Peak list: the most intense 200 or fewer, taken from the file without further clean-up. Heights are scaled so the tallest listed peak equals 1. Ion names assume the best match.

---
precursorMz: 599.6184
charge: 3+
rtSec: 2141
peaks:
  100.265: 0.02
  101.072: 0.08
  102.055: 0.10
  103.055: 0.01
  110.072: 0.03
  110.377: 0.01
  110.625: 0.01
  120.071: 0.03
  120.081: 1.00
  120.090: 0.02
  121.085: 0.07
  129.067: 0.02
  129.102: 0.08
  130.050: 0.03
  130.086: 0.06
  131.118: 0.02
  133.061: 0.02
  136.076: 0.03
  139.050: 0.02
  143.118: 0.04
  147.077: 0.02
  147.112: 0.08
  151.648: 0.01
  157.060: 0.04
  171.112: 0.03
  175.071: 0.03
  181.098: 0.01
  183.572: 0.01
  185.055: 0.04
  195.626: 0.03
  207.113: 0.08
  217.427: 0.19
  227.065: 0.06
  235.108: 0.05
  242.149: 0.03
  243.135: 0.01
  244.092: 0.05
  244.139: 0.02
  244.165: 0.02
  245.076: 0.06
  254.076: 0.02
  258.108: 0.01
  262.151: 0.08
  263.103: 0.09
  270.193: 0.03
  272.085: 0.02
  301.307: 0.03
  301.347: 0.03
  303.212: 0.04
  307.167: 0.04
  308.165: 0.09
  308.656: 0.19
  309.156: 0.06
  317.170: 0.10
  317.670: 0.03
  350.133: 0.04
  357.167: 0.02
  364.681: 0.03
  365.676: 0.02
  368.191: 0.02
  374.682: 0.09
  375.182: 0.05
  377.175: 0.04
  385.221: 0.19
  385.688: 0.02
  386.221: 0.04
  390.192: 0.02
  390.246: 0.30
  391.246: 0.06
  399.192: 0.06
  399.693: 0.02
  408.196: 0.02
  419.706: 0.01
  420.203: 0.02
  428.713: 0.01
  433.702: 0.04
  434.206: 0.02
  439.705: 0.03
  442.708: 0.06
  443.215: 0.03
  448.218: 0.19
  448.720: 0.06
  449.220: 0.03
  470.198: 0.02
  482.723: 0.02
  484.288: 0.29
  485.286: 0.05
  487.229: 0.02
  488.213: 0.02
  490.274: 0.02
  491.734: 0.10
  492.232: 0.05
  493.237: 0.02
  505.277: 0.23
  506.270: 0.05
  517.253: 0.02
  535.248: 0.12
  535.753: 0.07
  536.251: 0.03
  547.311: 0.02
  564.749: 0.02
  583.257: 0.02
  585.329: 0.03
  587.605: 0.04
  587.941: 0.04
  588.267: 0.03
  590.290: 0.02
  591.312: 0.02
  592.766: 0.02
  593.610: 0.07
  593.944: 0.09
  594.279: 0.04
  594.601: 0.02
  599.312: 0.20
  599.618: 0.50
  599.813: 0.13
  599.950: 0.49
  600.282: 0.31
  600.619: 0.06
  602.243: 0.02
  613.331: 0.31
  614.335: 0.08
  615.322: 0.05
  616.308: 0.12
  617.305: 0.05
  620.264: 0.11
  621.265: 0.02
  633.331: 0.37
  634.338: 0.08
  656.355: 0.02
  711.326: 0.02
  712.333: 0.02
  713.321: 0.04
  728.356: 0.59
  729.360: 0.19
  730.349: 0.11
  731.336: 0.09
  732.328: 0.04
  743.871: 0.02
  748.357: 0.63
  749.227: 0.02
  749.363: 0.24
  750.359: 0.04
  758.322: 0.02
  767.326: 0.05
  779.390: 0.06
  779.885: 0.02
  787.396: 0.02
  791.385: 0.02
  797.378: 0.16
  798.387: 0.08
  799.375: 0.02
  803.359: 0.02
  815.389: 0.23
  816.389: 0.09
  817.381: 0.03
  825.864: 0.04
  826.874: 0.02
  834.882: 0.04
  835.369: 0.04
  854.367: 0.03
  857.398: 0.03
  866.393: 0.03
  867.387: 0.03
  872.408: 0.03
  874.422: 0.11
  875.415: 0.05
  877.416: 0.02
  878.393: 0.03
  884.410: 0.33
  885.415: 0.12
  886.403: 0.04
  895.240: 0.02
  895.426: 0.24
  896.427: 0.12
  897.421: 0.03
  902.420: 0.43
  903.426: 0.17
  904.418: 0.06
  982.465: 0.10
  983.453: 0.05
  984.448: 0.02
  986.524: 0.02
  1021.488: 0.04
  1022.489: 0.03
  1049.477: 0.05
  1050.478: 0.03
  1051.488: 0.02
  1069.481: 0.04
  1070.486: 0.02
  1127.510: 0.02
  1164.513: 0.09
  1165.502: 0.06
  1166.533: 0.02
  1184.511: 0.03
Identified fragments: 147.112 y1, 303.212 y2, 390.246 y3, 195.626 y3^2, 505.277 y4, 633.331 y5, 317.170 y5^2, 748.357 y6, 374.682 y6^2, 895.426 y7, 448.218 y7^2, 982.465 y8, 491.734 y8^2, 1069.481 y9, 535.248 y9^2, 1184.511 y10, 592.766 y10^2, 270.193 b2, 385.221 b3, 484.288 b4, 613.331 b5, 307.167 b5^2, 728.356 b6, 364.681 b6^2, 815.389 b7, 408.196 b7^2, 902.420 b8, 1049.477 b9, 1164.513 b10, 825.864 b14^2, 129.102 y1-H2O, 130.086 y1-NH3, 615.322 y5-H2O, 616.308 y5-NH3, 308.165 y5-H2O^2, 308.656 y5-NH3^2, 730.349 y6-H2O, 731.336 y6-NH3, 365.676 y6-H2O^2, 877.416 y7-H2O, 878.393 y7-NH3, 439.705 y7-NH3^2, 482.723 y8-H2O^2, 368.191 b3-NH3, 711.326 b6-NH3, 797.378 b7-H2O, 399.192 b7-H2O^2, 884.410 b8-H2O, 442.708 b8-H2O^2, 787.396 a7, 874.422 a8, 1021.488 a9, 593.610 precursor-H2O^3, 593.944 precursor-NH3^3, 599.618 precursor^3, 147.077 internal SS-CO, 157.060 internal SS-H2O, 175.071 internal SS, 207.113 internal SF-CO, 227.065 internal ED-H2O, 235.108 internal SF, 244.092 internal DQ, 244.139 internal SR, 245.076 internal ED, 263.103 internal FD, 350.133 internal SFD, 101.072 immonium Q, 102.055 immonium E, 120.081 immonium F, 121.085 immonium F M+1, 309.156 y5-NH3^2 M+1, 317.670 y5^2 M+1, 375.182 y6^2 M+1, 386.221 b3 M+1, 391.246 y3 M+1, 399.693 b7-H2O^2 M+1, 448.720 y7^2 M+1, 449.220 y7^2 M+2, 492.232 y8^2 M+1, 535.753 y9^2 M+1, 536.251 y9^2 M+2, 594.279 precursor-NH3^3 M+1, 599.950 precursor^3 M+1, 600.282 precursor^3 M+2, 600.619 precursor^3 M+3, 614.335 b5 M+1, 634.338 y5 M+1, 712.333 b6-NH3 M+1, 729.360 b6 M+1, 749.363 y6 M+1, 798.387 b7-H2O M+1, 816.389 b7 M+1, 885.415 b8-H2O M+1, 896.427 y7 M+1, 903.426 b8 M+1, 1022.489 a9 M+1, 1050.478 b9 M+1, 1051.488 b9 M+2, 1070.486 y9 M+1
Candidates, best first:
#1 RLDVEDSSFDQDSRK, 0.99
Modified residues: none
Chemical formula: C73H117N23O30
Calculated mass: 1795.8337 Da
Mass error: -0.2 ppm
Matched intensity: 79%
Stretches of unproven order: R1-L2

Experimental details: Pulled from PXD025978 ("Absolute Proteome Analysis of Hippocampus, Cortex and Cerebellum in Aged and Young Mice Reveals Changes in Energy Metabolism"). organism=Mus musculus. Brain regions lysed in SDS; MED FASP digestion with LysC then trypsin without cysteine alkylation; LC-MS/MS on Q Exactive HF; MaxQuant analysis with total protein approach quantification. Protease: trypsin. Measured on Q Exactive HF (HCD).